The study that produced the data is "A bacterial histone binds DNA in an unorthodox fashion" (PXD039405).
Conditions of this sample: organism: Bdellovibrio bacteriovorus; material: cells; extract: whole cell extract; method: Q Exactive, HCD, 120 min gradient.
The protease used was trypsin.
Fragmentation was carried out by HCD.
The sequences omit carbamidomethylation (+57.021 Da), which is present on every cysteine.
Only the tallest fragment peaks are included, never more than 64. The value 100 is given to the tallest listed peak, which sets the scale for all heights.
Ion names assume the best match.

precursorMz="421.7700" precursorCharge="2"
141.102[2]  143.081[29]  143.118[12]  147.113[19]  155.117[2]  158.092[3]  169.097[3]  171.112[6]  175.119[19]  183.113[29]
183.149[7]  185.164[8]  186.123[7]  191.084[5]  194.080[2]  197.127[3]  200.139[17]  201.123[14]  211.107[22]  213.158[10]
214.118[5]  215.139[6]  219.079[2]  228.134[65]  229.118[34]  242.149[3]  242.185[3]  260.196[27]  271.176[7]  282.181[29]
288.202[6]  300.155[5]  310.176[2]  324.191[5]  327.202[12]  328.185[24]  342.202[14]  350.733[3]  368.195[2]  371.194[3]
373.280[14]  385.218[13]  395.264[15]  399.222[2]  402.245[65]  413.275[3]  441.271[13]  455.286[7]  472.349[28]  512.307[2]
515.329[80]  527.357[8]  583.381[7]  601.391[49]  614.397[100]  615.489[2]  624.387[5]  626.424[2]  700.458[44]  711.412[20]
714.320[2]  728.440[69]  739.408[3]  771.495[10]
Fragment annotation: 147.113: y1 +K; 260.196: y2 +L; 373.280: y3 +L; 472.349: y4 +V; 601.391: y5 +E; 700.458: y6 +V; 350.733: y6++; 771.495: y7 +A; 143.081: b2 +AA; 242.149: b3 +V; 371.194: b4 +E; 242.185: y2-H2O; 583.381: y5-H2O; 300.155: int(AVE); 310.176: int(VEV-H2O); 324.191: int(EVL-H2O); 328.185: int(VEV); 342.202: int(EVL); 399.222: int(AVEV); 441.271: int(VEVL); 455.286: int(EVLL)
Leading candidate: AAVEVLLK
Est. probability: 0.99
Close rivals: none in contention
Formula: C39H71N9O11; Theoretical neutral mass: 841.5273 Da; Precursor mass error: -2.2 ppm; Precursor neutral mass: 841.525 Da
Another precursor seems to contribute: LNVINIR [z=2] - 175.119: y1; 228.134: b2; 288.202: y2; 327.202: b3; 402.245: y3; 515.329: y4; 614.397: y5; 728.440: y6